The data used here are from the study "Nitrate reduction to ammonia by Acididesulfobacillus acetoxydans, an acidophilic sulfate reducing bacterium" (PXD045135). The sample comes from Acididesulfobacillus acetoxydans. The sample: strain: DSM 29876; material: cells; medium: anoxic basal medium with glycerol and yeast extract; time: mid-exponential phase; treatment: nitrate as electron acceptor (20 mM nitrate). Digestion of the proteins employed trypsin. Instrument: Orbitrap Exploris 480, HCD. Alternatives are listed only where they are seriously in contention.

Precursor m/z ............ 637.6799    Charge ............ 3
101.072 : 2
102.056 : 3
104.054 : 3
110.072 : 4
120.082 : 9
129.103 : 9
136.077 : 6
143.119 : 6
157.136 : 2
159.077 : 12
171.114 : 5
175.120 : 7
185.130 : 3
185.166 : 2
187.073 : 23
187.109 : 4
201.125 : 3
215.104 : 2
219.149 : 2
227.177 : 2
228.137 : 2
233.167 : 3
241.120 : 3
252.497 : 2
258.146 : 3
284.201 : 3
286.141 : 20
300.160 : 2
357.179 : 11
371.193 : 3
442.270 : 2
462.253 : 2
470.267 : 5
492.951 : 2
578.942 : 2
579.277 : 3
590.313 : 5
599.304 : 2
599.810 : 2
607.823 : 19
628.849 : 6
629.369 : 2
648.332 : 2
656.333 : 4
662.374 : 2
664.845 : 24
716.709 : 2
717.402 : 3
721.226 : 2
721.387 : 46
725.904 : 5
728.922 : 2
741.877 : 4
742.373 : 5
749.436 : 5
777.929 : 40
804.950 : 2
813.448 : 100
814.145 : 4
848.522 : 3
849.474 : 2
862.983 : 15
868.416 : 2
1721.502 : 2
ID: DAVALLNPLREEQGVMR
Probability: 99%
Also possible: nothing close
Precursor error: +7.1 ppm
Share of listed intensity explained: 76%
Bonds covered: 9 of 16
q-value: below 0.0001
Protein: Phenylalanine--tRNA ligase beta subunit (pheT, A0A8S0WEA0)
Residues whose order the peaks leave open: D1-A2, P8-E12, G14-M16
Peak annotations:
mz,ion
813.45,y14^2
721.39,y12^2
777.93,y13^2
664.85,y11^2
187.07,b2
286.14,b3
607.82,y10^2
862.98,y15^2
159.08,a2
357.18,b4
175.12,y1
143.12,internal-AV-CO
590.31,y5
171.11,internal-AV
470.27,b5
656.33,y11-NH3^2
185.13,internal-AL
258.15,a3
284.20,internal-VAL
104.05,imm. M
102.06,imm. E
101.07,imm. Q
228.14,internal-LN
157.14,internal-AL-CO
462.25,y4
599.81,y10-NH3^2 isotope
599.30,y10-NH3^2
442.27,a5
227.18,internal-LL